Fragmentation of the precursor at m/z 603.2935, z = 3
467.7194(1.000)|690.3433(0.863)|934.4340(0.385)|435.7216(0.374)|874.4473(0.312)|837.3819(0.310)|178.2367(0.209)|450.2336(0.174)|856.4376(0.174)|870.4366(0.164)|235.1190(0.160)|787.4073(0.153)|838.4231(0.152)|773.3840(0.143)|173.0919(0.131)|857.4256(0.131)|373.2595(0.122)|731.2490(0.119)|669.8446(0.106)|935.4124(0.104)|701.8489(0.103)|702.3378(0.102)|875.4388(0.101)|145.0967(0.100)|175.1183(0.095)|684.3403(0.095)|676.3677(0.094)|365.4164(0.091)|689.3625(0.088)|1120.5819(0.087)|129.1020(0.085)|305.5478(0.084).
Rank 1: ATPHPPSVSPM[Oxidation]SDDVVR (prob. 90%)
Chemical formula: C76H122N22O27S
Calculated mass: 1806.8570 Da
Error: +0.9 ppm
Explained intensity: 70%
Cleavages seen: 7 of 16
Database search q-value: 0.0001
Neutral mass: 1806.859 Da
Fragment annotation: [(467.7194, "y8++"), (690.3433, "y6"), (934.4340, "y8"), (435.7216, "y8-CH4SO++"), (874.4473, "b9"), (837.3819, "y7"), (856.4376, "b9-H2O"), (870.4366, "y8-CH4SO"), (235.1190, "PH internal"), (787.4073, "b8"), (773.3840, "y7-CH4SO"), (173.0919, "b2"), (373.2595, "y3"), (145.0967, "a2"), (175.1183, "y1")]

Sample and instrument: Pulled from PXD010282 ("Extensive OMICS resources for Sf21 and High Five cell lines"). The study's record names Spodoptera frugiperda and Trichoplusia ni. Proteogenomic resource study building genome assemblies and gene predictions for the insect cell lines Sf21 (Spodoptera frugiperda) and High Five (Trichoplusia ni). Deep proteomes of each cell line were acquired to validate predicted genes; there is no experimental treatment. The sample: strain: High Five; material: cells; extract: tryptic peptides, high pH reversed-phase prefractionated; method: MaxQuant Andromeda peak list, HCD FTMS. Enzyme: trypsin. Multiply charged fragments may be listed at their singly charged m/z, since the data were charge-deconvoluted.